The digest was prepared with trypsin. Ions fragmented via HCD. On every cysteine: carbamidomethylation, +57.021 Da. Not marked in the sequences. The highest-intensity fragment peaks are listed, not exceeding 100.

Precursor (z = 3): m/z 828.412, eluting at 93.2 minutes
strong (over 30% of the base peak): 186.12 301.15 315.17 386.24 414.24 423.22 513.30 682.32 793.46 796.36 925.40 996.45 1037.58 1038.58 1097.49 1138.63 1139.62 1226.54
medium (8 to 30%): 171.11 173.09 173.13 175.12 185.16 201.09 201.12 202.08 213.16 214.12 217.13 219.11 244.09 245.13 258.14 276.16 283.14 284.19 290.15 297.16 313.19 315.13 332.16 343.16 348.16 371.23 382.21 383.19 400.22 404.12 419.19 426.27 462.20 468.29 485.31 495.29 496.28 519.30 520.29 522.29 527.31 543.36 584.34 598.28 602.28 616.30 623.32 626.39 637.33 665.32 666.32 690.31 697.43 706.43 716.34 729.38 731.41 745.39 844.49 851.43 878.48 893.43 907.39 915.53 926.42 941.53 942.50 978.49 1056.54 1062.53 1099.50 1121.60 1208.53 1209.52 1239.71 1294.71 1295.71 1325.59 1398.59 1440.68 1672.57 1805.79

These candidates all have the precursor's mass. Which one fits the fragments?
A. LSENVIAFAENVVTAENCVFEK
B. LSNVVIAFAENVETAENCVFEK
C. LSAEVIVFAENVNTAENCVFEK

B; LSNVVIAFAENVETAENCVFEK.

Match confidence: high, 99%
Fragment assignments: 1226.54 y10; 1097.49 y9; 423.22 y3; 414.24 b4; 996.45 y8; 925.40 y7; 513.30 b5; 386.24 a4; 315.17 b3; 796.36 y6; 301.15 internal SNV; 682.32 y5; 315.13 internal AEN; 297.16 b3-H2O; 276.16 y2; 400.22 internal SNVV; 626.39 b6; 1325.59 y11; 258.14 y2-H2O; 697.43 b7; 844.49 b8; 201.12 b2; 1209.52 y10-NH3; 1208.53 y10-H2O; 284.19 internal VIA; 522.29 y4; 343.16 internal ENV; 462.20 internal FAEN; 313.19 internal NVV; 485.31 a5; 290.15 internal AFA; 283.14 internal SNV-H2O; 496.28 b5-NH3; 495.29 b5-H2O; 419.19 internal AFAE; 907.39 y7-H2O; 426.27 internal NVVI; 915.53 b9; 348.16 internal FAE; 173.13 a2; 404.12 internal ENC
Another precursor seems to contribute: VGASESALLNMLGVTPFSYGLVVR, charge 3, m/z 827.45; its peaks: 175.12 y1; 543.36 y5; 602.28 b7; 706.43 y6; 793.46 y7; 942.50 b10; 1037.58 y9; 1138.63 y10; 1294.71 y12